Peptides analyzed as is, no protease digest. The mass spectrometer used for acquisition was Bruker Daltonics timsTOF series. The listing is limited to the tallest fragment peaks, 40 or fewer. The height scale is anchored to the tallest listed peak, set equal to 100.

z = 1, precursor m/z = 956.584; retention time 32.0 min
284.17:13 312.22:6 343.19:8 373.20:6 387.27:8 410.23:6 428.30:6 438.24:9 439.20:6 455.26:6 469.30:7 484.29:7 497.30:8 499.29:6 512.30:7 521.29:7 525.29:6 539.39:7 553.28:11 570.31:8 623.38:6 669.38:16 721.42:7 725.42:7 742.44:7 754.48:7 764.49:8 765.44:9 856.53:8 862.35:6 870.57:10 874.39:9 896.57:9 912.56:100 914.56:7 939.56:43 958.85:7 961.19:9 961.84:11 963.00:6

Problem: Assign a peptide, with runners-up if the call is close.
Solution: {"TIAGLNVLR": 0.99}

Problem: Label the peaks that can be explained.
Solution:
  343.19 b4
  387.27 y3
  484.29 y4-NH3
  553.28 b6-NH3
  570.31 b6
  669.38 b7
  725.42 y7-NH3
  742.44 y7
  765.44 b8-NH3
  939.56 precursor-NH3

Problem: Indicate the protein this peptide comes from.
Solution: Heat shock cognate 71 kDa protein (HSPA8, P11142), residues 163 to 171.